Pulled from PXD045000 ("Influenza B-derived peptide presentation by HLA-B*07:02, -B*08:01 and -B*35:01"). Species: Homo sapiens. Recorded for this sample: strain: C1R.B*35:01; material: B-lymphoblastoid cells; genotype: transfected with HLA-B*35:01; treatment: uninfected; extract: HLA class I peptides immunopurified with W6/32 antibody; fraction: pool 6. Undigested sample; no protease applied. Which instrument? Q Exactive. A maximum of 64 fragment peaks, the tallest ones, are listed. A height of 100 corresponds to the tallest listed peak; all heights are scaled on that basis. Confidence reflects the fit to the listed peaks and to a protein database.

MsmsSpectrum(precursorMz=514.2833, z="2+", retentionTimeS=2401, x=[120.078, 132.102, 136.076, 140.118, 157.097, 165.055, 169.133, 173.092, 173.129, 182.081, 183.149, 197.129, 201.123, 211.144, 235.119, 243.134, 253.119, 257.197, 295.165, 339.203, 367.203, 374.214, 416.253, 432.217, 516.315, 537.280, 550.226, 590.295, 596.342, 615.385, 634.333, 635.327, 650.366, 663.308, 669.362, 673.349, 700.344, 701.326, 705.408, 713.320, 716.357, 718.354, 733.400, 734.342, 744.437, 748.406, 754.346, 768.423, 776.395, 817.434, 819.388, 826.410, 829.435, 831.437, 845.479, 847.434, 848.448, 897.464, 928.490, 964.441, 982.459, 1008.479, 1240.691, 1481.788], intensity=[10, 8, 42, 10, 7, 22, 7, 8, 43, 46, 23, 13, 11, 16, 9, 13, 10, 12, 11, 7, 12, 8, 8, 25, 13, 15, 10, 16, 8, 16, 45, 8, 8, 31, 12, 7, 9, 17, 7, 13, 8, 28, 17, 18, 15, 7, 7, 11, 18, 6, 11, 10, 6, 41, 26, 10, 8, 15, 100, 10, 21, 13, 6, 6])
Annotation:
  182.081 y1 +Y
  295.165 y2 +L
  590.295 y5 +SAH
  718.354 y6 +Q
  831.437 y7 +L
  928.490 y8 +P
  197.129 b2 +VP
  596.342 b6
  733.400 b7 +H
  367.203 b7^2
  700.344 y6-18
  701.326 y6-17
  169.133 a2
  705.408 a7
  339.203 PLQ internal
  634.333 PLQSAH internal
  136.076 immonium Y
Likeliest peptide: VPLQSAHLY (prob. 99%)
Chemical formula: C48H74N12O13
Theoretical neutral mass: 1026.5498 Da
Precursor mass error: +2.2 ppm
Matched intensity: 41%
Bonds covered: 7 of 8
Protein match: Prolyl 3-hydroxylase 1 (P3H1, Q32P28)
Neutral mass: 1026.552 Da
Order taken from the database: S5-A6